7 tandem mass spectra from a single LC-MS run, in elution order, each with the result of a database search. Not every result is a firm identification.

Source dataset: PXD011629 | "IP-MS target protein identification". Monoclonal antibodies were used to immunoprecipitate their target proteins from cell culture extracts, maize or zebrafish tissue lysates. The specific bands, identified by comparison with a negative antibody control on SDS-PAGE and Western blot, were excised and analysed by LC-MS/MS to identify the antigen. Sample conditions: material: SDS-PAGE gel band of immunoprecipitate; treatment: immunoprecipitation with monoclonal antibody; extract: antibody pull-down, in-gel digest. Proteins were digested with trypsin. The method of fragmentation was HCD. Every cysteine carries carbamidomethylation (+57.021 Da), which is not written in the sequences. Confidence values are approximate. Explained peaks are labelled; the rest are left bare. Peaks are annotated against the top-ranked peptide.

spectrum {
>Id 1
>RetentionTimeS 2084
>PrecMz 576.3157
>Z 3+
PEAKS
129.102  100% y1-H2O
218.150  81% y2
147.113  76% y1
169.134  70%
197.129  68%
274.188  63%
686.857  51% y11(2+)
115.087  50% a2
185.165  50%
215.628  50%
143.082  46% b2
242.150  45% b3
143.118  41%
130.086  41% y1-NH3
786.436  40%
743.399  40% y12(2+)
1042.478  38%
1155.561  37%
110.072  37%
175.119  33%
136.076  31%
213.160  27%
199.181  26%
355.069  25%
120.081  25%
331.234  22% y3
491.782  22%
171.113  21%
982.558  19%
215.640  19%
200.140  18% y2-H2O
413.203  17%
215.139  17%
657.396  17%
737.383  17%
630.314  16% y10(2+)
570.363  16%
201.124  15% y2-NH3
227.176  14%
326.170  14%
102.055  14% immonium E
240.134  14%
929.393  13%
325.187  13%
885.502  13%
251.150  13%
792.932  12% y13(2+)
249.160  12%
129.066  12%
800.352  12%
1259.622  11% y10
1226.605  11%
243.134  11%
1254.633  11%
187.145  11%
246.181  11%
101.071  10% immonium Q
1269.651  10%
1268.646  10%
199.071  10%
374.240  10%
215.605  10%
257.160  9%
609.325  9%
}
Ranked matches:
1. AAVLLEQERQQ(+0.98)EIAK (confidence 35%)
2. AAVLLEQERQ(+0.98)QEIAK (confidence 35%)
3. AAVLLEQ(+0.98)ERQQEIAK (confidence 25%)
Neutral mass: 1725.925 Da

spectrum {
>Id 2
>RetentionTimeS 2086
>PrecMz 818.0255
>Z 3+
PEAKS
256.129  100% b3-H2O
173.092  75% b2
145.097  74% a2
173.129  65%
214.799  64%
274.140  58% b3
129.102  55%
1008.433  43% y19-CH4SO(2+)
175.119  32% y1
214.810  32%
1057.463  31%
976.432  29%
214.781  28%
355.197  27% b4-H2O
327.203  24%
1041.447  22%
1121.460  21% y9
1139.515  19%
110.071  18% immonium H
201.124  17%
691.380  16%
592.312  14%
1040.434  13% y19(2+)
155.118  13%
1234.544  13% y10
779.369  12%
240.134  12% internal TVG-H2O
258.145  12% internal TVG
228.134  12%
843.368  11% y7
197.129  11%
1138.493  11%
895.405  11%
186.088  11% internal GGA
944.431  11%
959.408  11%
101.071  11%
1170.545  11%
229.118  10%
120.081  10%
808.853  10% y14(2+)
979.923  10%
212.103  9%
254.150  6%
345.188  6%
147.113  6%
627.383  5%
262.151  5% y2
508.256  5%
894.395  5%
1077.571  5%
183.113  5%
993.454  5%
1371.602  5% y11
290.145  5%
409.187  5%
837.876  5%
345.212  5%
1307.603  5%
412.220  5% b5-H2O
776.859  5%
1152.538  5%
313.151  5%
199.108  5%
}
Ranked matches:
1. TATVGGAM(+15.99)MGSTHIYDM(+31.99)STVMSR (confidence 50%)
2. TATVGGAM(+15.99)MGSTHIYDMSTVM(+31.99)SR (confidence 20%)
3. TATVGGAMM(+15.99)GSTHIYDMSTVM(+31.99)SR (confidence 15%)
Neutral mass: 2451.055 Da

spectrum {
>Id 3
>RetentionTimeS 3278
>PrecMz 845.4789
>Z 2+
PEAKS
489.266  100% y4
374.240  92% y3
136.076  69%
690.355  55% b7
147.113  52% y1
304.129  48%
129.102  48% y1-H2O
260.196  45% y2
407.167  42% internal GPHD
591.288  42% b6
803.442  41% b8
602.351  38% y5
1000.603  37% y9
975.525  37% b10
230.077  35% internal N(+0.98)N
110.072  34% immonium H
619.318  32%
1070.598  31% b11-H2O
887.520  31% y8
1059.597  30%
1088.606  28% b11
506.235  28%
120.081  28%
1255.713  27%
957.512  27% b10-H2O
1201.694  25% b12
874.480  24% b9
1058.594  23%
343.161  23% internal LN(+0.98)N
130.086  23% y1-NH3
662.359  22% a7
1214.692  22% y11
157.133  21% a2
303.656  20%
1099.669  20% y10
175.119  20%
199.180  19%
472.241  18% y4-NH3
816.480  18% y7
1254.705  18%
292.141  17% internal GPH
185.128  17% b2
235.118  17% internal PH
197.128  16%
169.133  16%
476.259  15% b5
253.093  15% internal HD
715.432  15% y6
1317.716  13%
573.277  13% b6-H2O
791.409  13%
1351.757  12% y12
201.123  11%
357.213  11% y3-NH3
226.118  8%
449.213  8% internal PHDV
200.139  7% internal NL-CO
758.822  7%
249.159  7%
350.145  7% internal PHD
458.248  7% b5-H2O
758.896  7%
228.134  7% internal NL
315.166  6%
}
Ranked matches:
1. AIGPHDVLATLLN(+0.98)NLK (confidence 90%)
2. AIGPHDVLATLLNN(+0.98)LK (confidence 5%)
Mass error: -1.7 ppm
Matched intensity: 72%
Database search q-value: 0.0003
Neutral mass: 1688.943 Da

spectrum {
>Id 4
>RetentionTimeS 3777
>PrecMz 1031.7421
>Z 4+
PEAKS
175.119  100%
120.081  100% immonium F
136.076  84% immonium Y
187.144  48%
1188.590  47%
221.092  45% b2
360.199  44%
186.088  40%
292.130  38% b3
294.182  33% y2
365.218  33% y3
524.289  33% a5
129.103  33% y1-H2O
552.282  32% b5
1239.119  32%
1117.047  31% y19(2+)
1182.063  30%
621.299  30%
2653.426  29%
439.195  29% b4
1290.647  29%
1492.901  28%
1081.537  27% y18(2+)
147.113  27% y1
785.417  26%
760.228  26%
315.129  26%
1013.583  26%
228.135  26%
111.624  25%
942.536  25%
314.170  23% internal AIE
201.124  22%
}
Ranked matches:
1. GYAFINFASFDASDAAIEAMNGQYLCNRPITVSYAFK as its M+1 isotope (confidence 85%)
Matched intensity: 46%
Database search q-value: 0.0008
Neutral mass: 4122.939 Da (M+1 peak)

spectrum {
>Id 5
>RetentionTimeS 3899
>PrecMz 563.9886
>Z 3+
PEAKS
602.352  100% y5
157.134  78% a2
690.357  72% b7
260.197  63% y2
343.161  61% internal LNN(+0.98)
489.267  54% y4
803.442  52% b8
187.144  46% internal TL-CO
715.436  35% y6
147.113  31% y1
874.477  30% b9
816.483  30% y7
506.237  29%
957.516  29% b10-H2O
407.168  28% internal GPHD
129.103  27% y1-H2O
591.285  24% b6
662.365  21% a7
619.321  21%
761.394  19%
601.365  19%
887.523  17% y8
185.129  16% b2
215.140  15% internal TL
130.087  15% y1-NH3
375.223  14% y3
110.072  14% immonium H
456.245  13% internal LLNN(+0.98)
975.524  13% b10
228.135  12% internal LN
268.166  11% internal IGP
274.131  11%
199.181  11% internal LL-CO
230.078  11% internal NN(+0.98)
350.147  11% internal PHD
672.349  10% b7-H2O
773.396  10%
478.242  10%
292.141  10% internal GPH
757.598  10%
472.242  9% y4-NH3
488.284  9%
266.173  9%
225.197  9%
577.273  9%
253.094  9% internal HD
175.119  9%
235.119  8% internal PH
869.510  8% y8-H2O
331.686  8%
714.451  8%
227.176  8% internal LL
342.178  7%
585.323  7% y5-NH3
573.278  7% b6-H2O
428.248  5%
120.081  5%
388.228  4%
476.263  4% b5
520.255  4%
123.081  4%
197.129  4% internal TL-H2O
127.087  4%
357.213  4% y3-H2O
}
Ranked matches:
1. AIGPHDVLATLLNN(+0.98)LK (confidence 98%)
Mass error: -1.3 ppm
Matched intensity: 82%
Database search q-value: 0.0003
Neutral mass: 1688.944 Da

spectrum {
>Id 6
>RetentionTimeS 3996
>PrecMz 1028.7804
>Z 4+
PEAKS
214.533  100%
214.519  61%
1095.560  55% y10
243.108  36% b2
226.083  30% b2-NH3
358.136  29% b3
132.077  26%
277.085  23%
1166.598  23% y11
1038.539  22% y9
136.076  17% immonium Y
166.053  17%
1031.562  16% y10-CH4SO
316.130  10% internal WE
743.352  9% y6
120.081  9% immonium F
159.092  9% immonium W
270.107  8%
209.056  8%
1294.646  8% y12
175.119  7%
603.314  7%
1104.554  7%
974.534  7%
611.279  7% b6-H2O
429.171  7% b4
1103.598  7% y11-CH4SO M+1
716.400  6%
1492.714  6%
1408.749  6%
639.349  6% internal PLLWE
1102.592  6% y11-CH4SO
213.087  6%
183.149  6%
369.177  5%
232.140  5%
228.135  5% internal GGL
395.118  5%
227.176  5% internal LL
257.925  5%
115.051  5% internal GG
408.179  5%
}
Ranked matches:
1. NQDATVYVGGLDEKVSEPLLWELFLQAGPVVNTHM(+15.99)PK as its M+1 isotope (confidence 60%)
Neutral mass: 4111.092 Da (M+1 peak)

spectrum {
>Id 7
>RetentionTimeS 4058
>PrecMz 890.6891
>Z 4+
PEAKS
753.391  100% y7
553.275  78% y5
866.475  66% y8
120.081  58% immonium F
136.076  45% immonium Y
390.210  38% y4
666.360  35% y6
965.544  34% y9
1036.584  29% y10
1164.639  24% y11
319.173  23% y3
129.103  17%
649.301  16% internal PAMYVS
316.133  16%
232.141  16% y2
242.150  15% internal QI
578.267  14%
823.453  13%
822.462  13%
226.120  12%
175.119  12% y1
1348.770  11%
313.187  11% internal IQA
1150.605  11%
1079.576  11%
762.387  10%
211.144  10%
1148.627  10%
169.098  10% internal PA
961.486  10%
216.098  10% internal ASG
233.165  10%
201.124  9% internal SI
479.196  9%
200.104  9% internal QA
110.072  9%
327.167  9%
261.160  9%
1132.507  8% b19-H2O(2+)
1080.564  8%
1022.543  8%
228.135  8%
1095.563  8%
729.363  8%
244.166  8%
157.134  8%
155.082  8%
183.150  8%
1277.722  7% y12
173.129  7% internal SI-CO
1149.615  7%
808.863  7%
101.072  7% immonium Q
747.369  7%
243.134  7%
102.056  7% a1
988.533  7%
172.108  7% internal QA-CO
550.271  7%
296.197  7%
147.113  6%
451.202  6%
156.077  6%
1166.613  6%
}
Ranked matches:
1. EKMTQIMFETFSCPAMYVSIQAVLSLYASGR as its M+1 isotope (confidence 90%)
Matched intensity: 66%
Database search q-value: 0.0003
Neutral mass: 3558.727 Da (M+1 peak)